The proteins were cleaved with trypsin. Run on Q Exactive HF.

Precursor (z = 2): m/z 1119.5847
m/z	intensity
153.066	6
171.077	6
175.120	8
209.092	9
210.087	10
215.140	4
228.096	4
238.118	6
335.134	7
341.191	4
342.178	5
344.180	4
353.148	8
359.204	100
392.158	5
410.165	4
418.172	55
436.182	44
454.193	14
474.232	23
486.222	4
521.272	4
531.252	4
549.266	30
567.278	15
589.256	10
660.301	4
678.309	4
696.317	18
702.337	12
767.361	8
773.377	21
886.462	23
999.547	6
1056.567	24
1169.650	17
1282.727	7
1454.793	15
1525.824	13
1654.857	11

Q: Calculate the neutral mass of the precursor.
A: 2237.155 Da [(m/z − 1.00728) × 2].

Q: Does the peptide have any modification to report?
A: None to report.

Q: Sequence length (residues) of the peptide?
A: Length: 22 residues.

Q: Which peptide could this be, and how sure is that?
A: QPGSTLEAGDILGILALDDPSR
How sure: 99%

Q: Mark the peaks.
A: 175.120 [y1], 359.204 [y3], 474.232 [y4], 589.256 [y5], 702.337 [y6], 773.377 [y7], 886.462 [y8], 999.547 [y9], 1056.567 [y10], 1169.650 [y11], 1282.727 [y12], 1454.793 [y14], 1525.824 [y15], 1654.857 [y16], 341.191 [y3-H2O], 342.178 [y3-NH3], 209.092 [b2-NH3], 353.148 [b4-NH3], 454.193 [b5-NH3], 567.278 [b6-NH3], 696.317 [b7-NH3], 767.361 [b8-NH3], 215.140 [TL internal], 344.180 [TLE internal]

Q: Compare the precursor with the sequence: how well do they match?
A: The error is +0.4 ppm relative to the theoretical m/z of 1119.5842.

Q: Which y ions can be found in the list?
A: y1, y3, y4, y5, y6, y7, y8, y9, y10, y11, y12, y14, y15 and y16.

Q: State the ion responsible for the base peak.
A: The ion y3 accounts for m/z 359.204: the last 3 residues (PSR), charge 1+.